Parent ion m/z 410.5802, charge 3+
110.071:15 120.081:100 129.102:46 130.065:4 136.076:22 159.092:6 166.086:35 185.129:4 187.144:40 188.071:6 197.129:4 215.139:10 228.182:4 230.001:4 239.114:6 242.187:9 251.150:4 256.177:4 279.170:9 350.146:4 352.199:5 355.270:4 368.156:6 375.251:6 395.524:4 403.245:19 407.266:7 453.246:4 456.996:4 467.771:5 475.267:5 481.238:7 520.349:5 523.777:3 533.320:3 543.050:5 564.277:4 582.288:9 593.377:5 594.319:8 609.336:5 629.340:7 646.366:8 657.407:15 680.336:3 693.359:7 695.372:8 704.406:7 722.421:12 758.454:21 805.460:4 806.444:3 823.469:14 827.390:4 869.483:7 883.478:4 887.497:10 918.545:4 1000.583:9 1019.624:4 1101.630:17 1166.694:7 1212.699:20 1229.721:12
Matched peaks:
110.071  Imm-H
120.081  Imm-F
166.086  y1+
187.144  internal TL-CO
197.129  internal TL-H2O
215.139  internal TL
239.114  internal TH
242.187  internal IK
251.150  internal HI
279.170  y2+
350.146  internal ETH-H2O
352.199  internal THI
355.270  internal IKI
368.156  internal ETH
407.266  y3+
467.771  b8-NH3++
481.238  internal LETH
520.349  y4+
657.407  y5+
693.359  b6-NH3+
758.454  y6+
805.460  b7-H2O+
806.444  b7-NH3+
823.469  b7+
869.483  y7-H2O+
887.497  y7+
1000.583  y8+
1101.630  y9+
1229.721  p+
Sequences that fit:
* KTLETHIKIF (prob. 99%)
Modified residues: none
Monoisotopic mass: 1228.7180 Da
Precursor error: +0.7 ppm
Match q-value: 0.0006
Protein: Activity-dependent neuroprotector homeobox protein (ADNP, Q9H2P0)
Residues: 119-128
Order not shown by the fragments: none

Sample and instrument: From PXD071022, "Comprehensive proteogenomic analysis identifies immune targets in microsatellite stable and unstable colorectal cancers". This one is from Homo sapiens. Sample details: material: primary tumor tissue (colon); clinical group: colorectal adenocarcinoma; extract: HLA class I peptides (W6/32 immunoprecipitation). These peptides were analyzed without prior protease digestion. MS/MS acquired on Orbitrap Ascend.